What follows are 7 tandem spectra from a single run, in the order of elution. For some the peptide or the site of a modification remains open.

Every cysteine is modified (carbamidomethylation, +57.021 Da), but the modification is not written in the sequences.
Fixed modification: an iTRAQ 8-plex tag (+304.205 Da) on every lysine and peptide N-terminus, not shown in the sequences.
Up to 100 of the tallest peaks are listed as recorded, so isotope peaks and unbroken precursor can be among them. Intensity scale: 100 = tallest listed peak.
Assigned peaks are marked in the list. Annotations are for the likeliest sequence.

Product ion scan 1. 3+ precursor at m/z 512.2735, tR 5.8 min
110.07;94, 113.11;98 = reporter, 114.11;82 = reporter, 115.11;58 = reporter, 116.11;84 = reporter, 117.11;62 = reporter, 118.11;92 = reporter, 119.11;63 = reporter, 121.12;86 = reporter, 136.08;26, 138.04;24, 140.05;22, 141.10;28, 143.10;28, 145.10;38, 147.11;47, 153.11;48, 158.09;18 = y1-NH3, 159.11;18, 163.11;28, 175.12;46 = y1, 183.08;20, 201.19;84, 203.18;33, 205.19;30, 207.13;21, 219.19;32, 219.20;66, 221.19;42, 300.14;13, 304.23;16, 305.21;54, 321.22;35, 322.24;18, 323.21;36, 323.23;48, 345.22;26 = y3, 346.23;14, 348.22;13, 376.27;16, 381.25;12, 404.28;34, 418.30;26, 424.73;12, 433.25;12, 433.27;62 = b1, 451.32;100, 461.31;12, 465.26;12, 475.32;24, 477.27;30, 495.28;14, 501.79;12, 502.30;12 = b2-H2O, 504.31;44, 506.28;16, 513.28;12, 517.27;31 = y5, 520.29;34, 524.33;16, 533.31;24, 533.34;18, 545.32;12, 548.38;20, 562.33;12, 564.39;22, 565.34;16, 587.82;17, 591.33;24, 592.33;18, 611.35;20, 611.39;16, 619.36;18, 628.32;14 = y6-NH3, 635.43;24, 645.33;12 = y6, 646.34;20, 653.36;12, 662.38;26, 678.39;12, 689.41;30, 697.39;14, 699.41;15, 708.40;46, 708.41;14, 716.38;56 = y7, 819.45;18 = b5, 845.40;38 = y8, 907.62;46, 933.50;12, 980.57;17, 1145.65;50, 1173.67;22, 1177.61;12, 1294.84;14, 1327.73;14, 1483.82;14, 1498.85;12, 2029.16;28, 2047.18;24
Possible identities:
  QSAVEAQGN[Deamidated]AVR (likely, 75%)

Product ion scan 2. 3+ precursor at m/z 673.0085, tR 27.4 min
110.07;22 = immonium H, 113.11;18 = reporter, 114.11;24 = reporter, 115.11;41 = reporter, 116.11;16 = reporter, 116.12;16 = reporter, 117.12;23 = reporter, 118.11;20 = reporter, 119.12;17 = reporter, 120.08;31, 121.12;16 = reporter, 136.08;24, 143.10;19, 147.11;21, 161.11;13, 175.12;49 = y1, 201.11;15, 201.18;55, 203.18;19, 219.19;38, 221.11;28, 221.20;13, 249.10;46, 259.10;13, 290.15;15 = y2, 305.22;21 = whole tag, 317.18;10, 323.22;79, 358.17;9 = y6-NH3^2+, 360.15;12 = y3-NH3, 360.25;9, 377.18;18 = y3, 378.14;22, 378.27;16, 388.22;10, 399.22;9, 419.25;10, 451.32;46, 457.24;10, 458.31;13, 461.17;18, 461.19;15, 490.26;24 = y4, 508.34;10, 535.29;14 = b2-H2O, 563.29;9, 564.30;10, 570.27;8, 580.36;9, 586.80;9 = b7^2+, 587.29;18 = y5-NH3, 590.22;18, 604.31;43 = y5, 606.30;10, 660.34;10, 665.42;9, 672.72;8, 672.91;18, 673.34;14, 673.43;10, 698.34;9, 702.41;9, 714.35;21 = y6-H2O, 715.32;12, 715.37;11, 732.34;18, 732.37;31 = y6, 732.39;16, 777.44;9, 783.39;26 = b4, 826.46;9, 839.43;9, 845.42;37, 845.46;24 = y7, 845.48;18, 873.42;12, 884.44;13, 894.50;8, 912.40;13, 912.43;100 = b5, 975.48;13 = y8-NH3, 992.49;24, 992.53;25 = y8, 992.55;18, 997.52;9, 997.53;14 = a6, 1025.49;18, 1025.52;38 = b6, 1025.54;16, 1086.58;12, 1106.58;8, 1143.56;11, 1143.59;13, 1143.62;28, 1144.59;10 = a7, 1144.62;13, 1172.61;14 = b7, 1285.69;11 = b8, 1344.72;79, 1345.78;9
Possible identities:
  Q[Ammonia-loss]HETELFLQNLSDR (likely, 75%)

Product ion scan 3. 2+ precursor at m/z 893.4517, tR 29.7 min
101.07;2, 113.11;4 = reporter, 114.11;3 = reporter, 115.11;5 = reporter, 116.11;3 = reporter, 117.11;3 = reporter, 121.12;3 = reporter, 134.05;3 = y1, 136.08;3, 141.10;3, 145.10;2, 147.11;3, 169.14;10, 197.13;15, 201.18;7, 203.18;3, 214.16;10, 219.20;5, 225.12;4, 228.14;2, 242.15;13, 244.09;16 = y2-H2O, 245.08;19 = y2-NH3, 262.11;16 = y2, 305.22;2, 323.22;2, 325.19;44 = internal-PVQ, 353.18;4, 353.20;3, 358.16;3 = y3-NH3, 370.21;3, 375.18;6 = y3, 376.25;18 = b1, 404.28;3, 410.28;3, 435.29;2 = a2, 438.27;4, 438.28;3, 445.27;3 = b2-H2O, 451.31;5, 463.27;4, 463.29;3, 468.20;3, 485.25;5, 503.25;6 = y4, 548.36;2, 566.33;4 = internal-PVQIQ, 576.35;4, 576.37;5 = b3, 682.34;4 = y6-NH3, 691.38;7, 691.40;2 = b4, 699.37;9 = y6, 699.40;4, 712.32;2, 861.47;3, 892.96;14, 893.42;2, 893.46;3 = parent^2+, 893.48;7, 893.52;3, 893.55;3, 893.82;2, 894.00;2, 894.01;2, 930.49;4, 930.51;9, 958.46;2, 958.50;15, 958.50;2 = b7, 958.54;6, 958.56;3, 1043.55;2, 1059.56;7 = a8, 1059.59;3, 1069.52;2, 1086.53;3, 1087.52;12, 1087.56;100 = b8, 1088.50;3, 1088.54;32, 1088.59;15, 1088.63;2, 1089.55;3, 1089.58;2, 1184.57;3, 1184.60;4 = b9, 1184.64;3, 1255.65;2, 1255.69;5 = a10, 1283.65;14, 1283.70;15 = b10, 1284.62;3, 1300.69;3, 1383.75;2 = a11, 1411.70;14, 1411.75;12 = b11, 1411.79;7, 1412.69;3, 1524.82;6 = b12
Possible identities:
  ASIDN[Ammonia-loss]GLEPVQIQD (likely, 70%)

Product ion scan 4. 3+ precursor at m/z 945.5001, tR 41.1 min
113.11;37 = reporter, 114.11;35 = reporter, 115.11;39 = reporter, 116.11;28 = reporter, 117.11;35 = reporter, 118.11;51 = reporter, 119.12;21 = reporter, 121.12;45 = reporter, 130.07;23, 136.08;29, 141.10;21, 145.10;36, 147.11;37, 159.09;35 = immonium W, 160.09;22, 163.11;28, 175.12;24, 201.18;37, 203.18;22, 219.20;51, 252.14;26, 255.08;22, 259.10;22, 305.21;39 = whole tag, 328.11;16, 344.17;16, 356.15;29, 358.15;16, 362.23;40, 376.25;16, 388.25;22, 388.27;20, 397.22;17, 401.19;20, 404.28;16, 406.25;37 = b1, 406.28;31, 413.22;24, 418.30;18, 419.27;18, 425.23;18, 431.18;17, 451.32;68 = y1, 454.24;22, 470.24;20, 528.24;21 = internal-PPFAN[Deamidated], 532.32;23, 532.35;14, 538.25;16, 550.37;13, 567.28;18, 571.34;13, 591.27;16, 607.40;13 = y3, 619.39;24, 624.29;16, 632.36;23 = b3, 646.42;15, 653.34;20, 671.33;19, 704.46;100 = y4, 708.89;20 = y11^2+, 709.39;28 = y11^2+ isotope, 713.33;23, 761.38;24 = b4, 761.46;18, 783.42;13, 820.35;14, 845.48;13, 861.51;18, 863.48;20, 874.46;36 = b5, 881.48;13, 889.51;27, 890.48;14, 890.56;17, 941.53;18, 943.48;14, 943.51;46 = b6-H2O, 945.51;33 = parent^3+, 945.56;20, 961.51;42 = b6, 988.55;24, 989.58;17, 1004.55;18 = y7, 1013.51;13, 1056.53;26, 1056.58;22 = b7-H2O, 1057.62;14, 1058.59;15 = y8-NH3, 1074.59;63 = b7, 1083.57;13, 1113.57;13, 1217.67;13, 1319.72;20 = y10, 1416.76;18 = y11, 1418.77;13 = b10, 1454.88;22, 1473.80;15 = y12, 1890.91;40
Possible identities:
  TPEELSIWTGPPFAN[Deamidated]GQPGVK (very likely, 90%)

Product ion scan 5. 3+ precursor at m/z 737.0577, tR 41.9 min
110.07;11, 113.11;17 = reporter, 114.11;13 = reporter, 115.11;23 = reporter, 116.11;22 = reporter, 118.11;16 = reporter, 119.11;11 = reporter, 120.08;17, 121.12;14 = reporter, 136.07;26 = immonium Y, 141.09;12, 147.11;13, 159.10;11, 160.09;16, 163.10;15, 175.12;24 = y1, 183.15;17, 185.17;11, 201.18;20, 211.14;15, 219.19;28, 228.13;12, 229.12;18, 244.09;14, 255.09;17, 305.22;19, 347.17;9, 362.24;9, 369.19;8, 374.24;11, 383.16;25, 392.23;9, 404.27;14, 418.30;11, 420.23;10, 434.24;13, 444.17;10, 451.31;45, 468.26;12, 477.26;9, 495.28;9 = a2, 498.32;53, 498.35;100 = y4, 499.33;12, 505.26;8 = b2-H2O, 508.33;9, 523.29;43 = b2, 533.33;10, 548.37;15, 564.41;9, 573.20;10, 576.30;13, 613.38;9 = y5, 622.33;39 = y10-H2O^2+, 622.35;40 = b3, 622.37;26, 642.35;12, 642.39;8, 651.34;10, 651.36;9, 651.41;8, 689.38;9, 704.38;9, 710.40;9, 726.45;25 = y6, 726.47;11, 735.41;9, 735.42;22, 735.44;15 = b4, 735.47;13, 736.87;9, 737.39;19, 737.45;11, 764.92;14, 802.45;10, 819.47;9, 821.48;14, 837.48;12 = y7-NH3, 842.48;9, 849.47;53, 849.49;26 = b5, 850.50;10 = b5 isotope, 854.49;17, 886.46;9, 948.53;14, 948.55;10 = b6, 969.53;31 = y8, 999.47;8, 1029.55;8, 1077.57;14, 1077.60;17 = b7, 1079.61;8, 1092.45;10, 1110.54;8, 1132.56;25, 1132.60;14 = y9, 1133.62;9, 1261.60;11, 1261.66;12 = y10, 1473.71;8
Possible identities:
  SMVINVEYN[Deamidated]QLDPLLR (likely, 75%)
  SMVINVEYNQ[Deamidated]LDPLLR (long shot, 25%)

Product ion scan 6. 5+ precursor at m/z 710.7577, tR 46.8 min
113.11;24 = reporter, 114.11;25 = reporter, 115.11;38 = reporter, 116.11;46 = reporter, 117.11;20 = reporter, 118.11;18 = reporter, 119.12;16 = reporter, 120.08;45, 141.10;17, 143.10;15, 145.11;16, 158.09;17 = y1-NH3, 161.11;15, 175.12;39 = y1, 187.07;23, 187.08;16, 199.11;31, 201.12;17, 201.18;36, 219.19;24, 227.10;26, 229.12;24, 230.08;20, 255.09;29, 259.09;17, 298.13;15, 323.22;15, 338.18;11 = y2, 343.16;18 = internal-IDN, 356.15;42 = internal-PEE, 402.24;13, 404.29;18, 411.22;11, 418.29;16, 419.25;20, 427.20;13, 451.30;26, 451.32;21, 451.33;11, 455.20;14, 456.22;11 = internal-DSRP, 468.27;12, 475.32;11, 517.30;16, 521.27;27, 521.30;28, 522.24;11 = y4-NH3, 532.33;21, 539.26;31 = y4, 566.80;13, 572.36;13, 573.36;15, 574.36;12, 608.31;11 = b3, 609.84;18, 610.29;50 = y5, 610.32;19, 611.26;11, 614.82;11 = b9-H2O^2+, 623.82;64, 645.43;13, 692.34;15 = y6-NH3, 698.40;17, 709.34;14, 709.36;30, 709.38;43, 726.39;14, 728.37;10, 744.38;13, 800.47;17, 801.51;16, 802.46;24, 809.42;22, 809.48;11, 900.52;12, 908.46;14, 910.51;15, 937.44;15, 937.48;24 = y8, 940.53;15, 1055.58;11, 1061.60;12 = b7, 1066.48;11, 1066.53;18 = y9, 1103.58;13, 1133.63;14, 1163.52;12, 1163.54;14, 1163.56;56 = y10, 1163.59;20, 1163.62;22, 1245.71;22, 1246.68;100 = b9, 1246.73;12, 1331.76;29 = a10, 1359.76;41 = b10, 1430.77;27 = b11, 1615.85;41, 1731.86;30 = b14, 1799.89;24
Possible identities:
  TDSRPSIANLAGEN[Deamidated]SIIDNLPEEVVANSYR (long shot, 35%)
  TDSRPSIANLAGENSIIDN[Deamidated]LPEEVVANSYR (long shot, 20%)
  TDSRPSIANLAGENSIIDNLPEEVVANSYR as its M+1 isotope (long shot, 20%)
  TDSRPSIAN[Deamidated]LAGENSIIDNLPEEVVANSYR (long shot, 5%)

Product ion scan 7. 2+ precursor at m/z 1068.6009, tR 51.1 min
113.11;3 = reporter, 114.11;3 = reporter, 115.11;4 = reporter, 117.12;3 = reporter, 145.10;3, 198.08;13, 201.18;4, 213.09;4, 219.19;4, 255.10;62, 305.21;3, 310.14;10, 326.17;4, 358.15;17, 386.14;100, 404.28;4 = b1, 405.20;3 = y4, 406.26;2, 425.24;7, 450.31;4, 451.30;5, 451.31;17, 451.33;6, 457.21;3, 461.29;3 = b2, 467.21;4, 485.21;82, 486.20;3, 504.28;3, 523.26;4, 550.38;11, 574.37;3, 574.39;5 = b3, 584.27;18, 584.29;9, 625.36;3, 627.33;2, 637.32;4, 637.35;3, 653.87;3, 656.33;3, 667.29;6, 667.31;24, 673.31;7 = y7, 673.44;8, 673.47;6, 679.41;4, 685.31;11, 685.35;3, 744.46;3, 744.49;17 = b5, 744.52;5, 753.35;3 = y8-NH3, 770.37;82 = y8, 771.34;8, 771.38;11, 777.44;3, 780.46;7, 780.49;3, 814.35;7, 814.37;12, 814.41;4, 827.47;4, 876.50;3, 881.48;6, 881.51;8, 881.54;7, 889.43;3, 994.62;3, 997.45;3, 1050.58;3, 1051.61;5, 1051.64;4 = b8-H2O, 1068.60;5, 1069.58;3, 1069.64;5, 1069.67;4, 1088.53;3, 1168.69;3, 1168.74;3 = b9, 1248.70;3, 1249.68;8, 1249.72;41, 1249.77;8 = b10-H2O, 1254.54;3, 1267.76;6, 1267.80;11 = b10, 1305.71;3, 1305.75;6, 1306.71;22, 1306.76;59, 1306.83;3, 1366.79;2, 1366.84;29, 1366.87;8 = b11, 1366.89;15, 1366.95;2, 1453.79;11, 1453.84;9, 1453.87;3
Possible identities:
  VGLVAPIDVVVPPGNTGLD (toss-up, 55%)

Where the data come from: The sample was obtained from Arachis hypogaea. Proteomic identification and quantitation of peanut shells under different treatment conditions. Samples were iTRAQ-labelled, pooled into two multiplexed sets, and each set was separated into high-pH reversed-phase fractions analysed by LC-MS/MS. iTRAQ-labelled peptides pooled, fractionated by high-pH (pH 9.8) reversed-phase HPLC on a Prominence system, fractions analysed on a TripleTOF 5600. Recorded for this sample: run type: fraction series; material: shell; extract: high-pH reversed-phase peptide fraction; itraq channels: mixed treatment conditions. enzyme=trypsin. Spectra were acquired on TripleTOF 5600.